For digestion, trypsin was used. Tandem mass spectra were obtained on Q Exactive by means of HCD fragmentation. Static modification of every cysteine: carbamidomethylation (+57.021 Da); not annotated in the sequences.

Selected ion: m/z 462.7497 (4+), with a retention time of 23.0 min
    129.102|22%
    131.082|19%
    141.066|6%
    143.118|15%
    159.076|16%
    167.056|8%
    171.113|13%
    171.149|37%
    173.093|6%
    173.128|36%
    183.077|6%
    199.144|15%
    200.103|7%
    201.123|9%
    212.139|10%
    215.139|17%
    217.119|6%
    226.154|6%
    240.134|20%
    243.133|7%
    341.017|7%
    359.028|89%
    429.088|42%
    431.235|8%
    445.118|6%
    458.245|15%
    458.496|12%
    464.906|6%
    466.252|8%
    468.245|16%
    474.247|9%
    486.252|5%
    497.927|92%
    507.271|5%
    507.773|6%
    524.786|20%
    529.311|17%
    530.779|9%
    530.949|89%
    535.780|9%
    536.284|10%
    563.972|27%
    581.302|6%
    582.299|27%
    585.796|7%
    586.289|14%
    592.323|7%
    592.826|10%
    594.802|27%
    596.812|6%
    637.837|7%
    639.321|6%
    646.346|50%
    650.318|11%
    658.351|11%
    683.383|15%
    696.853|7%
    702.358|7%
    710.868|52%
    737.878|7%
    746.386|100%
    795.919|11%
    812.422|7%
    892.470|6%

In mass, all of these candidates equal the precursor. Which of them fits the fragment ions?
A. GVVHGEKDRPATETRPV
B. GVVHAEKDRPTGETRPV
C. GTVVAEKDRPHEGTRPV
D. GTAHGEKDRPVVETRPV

It is C, GTVVAEKDRPHEGTRPV. Number of matched b and y ions: 1 for A, 2 for B, 16 for C and 3 for D.

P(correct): 99%
Assigned peaks: 131.08 a2, 141.07 b2-H2O, 143.12 internal-VA-CO, 159.08 b2, 171.11 internal-VA, 171.15 internal-VV-CO, 173.13 internal-TV-CO, 199.14 internal-VV, 201.12 internal-TV, 215.14 y2, 240.13 b3-H2O, 431.24 y11(3+), 458.25 p-H2O(4+), 458.50 p-NH3(4+), 474.25 y12(3+), 497.93 y13(3+), 524.79 y9(2+), 529.31 y5, 530.95 y14(3+), 563.97 y15(3+), 582.30 y10(2+), 637.84 y11-NH3(2+), 646.35 y11(2+), 658.35 y6, 702.36 y12-NH3(2+), 710.87 y12(2+), 737.88 y13-NH3(2+), 746.39 y13(2+), 795.92 y14(2+), 892.47 y8